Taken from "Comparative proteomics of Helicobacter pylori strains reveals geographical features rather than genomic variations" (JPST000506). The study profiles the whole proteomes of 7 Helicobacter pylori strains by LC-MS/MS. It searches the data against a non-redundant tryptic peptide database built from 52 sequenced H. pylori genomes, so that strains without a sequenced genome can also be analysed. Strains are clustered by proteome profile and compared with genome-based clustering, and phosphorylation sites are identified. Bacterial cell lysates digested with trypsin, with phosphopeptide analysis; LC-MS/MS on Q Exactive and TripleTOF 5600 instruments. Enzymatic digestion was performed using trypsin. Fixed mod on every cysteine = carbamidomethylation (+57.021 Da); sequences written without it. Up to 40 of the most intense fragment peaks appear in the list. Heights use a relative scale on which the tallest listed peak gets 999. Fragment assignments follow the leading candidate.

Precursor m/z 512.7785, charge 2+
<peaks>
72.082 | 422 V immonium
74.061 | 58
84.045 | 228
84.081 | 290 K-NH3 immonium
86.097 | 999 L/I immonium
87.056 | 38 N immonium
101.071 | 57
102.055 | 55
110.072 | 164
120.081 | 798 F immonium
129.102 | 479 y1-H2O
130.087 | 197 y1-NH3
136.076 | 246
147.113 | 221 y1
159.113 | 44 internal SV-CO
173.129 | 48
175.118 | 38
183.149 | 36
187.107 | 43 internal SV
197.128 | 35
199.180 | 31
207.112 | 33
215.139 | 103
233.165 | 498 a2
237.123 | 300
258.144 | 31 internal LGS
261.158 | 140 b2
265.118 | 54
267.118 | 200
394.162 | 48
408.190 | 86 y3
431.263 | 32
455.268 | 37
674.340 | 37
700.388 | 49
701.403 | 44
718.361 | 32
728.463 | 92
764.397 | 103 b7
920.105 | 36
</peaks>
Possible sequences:
1. FLGSVLM(+15.99)NK (prob. 95%)
Calculated mass: 1023.5423 Da; Precursor mass error: +0.1 ppm; Explained intensity: 68%; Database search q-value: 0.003; Taxon: Helicobacter pylori; Measured neutral mass: 1023.542 Da